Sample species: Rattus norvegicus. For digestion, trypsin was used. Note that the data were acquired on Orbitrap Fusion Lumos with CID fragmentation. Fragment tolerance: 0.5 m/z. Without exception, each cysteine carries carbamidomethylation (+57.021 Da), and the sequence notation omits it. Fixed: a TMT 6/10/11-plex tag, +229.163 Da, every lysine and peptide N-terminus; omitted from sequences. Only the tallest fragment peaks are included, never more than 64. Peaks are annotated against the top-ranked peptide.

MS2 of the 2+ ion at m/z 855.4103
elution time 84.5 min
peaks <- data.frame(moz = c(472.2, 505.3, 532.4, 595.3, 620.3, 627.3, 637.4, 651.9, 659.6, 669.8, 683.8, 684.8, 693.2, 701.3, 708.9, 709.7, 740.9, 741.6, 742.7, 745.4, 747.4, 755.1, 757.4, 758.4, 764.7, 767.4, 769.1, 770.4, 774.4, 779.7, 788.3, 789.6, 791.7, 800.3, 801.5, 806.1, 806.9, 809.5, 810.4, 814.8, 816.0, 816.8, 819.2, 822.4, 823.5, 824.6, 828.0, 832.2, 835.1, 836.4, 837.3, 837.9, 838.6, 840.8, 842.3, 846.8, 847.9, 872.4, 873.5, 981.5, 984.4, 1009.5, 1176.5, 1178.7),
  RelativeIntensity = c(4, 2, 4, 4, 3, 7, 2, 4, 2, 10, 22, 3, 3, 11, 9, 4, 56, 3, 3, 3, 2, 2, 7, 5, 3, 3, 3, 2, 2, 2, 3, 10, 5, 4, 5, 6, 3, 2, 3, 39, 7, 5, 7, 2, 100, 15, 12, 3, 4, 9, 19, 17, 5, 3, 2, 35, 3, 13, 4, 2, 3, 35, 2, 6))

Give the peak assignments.
701.3,y6+
1178.7,y10+
532.4,b3+
757.4,b5+
872.4,b6+
1009.5,b7+
683.8,b10++
740.9,b11++
789.6,b12++
846.8,parent-H2O++
873.5,b6+ 13C

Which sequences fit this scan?
STNPQDHPM[Oxidation]INPN
Assignment confidence: probable

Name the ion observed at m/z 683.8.
m/z: 683.8 | Ion: b10++ | Description: the first 10 residues (STNPQDHPMI), charge 2+

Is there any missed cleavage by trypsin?
None.

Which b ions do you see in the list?
b3, b5, b6, b7, b10, b11 and b12.